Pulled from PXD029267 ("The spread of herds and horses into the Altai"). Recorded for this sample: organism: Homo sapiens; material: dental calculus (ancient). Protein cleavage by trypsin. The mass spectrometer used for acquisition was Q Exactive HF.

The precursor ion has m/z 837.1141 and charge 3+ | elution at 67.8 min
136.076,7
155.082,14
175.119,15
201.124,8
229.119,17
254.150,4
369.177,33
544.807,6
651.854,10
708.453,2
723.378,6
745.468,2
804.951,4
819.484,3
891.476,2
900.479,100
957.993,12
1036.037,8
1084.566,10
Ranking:
* IDLPGVDPATIDVDVEDRTLTVR | probable
Elemental formula: C108H181N29O39; Calculated monoisotopic mass: 2508.3071 Da; Precursor error: +5.3 ppm; Matched intensity: 94%; Bond coverage: 9 of 22; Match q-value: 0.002; Precursor neutral mass: 2508.320 Da; Residues whose order the peaks leave open: I1-D2, G5-V6, P8-D12, V13-D14, V15-D17, R18-V22
Annotated peaks:
  155.082 internal PG
  175.119 y1
  201.124 a2
  229.119 b2
  254.150 internal PGV
  369.177 internal PGVD
  544.807 y9²⁺
  651.854 y11²⁺
  723.378 y20³⁺
  745.468 y6
  891.476 y16-H2O²⁺
  900.479 y16²⁺
  957.993 y17²⁺
  1036.037 y19²⁺
  1084.566 y20²⁺